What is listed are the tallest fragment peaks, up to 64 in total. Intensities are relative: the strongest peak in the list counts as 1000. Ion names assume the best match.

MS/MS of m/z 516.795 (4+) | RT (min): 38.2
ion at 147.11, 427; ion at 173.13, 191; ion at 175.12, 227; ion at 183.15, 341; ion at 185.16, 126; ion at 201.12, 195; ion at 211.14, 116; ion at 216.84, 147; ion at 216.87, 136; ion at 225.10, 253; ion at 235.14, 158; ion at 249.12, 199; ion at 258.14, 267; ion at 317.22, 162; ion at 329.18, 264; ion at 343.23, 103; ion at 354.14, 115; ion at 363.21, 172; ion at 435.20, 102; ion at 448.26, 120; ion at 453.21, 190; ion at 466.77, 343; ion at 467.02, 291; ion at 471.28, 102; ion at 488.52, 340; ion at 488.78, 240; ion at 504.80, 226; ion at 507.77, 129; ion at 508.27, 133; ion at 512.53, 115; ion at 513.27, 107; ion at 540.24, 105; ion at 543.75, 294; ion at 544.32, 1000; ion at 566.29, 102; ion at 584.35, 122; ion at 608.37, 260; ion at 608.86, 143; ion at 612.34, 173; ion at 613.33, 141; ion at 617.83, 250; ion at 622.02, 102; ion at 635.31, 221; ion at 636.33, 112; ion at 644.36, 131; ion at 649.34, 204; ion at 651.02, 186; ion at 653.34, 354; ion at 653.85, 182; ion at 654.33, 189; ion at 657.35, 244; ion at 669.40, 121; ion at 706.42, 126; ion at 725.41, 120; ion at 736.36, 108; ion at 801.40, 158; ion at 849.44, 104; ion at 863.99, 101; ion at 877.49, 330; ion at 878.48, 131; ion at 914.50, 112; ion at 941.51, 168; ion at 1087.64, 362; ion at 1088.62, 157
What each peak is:
147.11	y1
877.49	y7
1087.64	y9
544.32	y9²⁺
363.21	y9³⁺
608.37	y10²⁺
706.42	y12²⁺
863.99	y15²⁺
622.02	y16³⁺
466.77	y16⁴⁺
651.02	y17³⁺
488.52	y17⁴⁺
201.12	b2
566.29	b5
653.34	b6
849.44	b8
258.14	y2-NH3
635.31	b6-H2O
173.13	a2
512.53	prec-NH3⁴⁺
354.14	int(SHE)
453.21	int(SHEV)
467.02	y16⁴⁺ 13C
488.78	y17⁴⁺ 13C
Proposed peptide: ISHEVSPVKPIAVREFQK
Certainty: high
Mods: none
Calculated mass: 2063.1528 Da
Cleavages seen: 9 of 17
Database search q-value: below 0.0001
Source protein: DISP complex protein LRCH3 (Lrch3, Q8BVU0)
Taxon: Mus musculus
Neutral mass: 2063.151 Da
Residues whose order the peaks leave open: E4-V5, P7-V8, P10-I11, A12-Q17

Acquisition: This one is from Mus musculus. Sample conditions: strain: NRAS-mutated mouse melanoma cells; material: cultured melanoma cells; medium: HAM F-12 with 10% fetal bovine serum; extract: anti-ARAF immunoprecipitation, on-bead tryptic digest. Proteins were cut into peptides with trypsin. The spectra come from Q Exactive HF-X, and fragmentation was by HCD.